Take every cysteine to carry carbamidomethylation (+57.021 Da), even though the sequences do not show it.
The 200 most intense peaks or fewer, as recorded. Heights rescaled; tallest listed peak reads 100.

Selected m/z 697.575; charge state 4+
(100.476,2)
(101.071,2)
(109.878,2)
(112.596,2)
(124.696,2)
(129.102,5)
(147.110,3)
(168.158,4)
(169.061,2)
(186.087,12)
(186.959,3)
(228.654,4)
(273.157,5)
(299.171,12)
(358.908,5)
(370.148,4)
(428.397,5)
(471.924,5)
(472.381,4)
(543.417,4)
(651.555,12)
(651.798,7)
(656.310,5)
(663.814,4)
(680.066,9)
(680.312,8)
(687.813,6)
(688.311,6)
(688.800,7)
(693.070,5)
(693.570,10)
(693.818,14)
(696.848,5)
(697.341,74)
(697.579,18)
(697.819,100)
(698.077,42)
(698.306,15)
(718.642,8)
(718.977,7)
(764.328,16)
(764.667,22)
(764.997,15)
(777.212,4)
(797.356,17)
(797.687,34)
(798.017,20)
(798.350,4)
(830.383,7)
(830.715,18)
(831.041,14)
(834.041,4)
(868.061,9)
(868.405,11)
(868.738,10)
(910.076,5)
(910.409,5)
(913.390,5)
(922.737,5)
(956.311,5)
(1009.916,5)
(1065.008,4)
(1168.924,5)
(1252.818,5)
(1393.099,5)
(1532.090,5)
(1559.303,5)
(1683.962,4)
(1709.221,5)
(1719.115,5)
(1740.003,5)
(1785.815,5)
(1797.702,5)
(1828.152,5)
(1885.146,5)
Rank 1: ANLVVHQRTHTGEKPYECCECAK, good
Elemental formula: C115H183N37O38S3; Calculated monoisotopic mass: 2786.2687 Da; Matched intensity: 30%; Bond coverage: 7 of 22; Precursor neutral mass: 2786.271 Da; Order not shown by the fragments: A1-N2, Q7-Y16, E17-A22
Peak identities: 147.110 [y1]; 956.311 [y7]; 718.642 [y17^3+]; 764.328 [y18^3+]; 797.356 [y19^3+]; 830.383 [y20^3+]; 868.061 [y21^3+]; 186.087 [b2]; 299.171 [b3]; 129.102 [y1-H2O]; 169.061 [b2-NH3]; 693.070 [p-H2O^4+]; 101.071 [immonium Q]; 718.977 [y17^3+ M+1]; 764.667 [y18^3+ M+1]; 764.997 [y18^3+ M+2]; 797.687 [y19^3+ M+1]; 798.017 [y19^3+ M+2]; 798.350 [y19^3+ M+3]; 830.715 [y20^3+ M+1]

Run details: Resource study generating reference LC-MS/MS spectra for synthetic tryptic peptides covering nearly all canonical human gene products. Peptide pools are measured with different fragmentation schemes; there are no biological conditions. Conditions of this sample: run type: standard. Fragmentation by HCD. Origin: chemical peptide synthesis.